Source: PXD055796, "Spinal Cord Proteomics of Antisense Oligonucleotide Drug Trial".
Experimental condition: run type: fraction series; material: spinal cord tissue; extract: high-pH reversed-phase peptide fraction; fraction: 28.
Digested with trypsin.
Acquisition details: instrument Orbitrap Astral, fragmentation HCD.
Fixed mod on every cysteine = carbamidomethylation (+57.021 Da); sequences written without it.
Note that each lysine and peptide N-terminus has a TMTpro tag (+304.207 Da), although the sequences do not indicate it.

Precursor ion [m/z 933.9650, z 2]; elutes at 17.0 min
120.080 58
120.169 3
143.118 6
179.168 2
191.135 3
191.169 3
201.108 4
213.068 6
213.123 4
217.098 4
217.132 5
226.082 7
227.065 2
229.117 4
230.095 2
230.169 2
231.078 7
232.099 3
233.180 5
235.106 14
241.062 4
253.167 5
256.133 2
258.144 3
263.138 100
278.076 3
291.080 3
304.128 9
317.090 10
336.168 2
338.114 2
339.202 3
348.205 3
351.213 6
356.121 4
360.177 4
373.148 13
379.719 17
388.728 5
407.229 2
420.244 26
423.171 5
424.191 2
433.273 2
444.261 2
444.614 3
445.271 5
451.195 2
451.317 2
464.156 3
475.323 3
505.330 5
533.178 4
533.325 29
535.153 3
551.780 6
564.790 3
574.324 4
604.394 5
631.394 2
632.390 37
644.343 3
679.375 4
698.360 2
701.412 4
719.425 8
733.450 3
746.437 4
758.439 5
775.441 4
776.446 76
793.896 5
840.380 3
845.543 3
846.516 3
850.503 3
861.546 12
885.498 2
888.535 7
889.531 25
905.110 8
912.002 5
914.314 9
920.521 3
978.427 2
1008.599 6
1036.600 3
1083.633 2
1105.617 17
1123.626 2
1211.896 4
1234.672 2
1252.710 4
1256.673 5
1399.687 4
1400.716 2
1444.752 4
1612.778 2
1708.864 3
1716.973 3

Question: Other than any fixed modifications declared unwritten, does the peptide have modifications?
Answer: Negative.

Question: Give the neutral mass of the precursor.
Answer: 1865.915 Da, i.e. (m/z − 1.00728) × 2.

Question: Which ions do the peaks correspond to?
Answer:
| m/z | ion |
|---|---|
| 120.08 | imm F |
| 217.10 | internal FS-H2O |
| 235.11 | internal FS |
| 258.14 | internal SGL |
| 263.14 | y2 |
| 420.24 | b1 |
| 423.17 | y3 |
| 505.33 | a2 |
| 533.33 | b2 |
| 604.39 | a3 |
| 632.39 | b3 |
| 701.41 | b4-H2O |
| 719.43 | b4 |
| 758.44 | b5-H2O |
| 776.45 | b5 |
| 889.53 | b6 |
| 1008.60 | a7 |
| 1036.60 | b7 |
| 1105.62 | b8-H2O |
| 1123.63 | b8 |
| 1444.75 | b11 |

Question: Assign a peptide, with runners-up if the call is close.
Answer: DLVSGLFSFSSCPF (very high)

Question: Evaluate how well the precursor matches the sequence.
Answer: Theoretical m/z 933.9670; mass error -2.1 ppm.

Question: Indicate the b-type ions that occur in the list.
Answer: b1, b2, b3, b4, b5, b6, b7, b8 and b11.

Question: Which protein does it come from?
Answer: Ectonucleoside triphosphate diphosphohydrolase 2 (ENTPD2, Q9Y5L3), residues 312 to 325.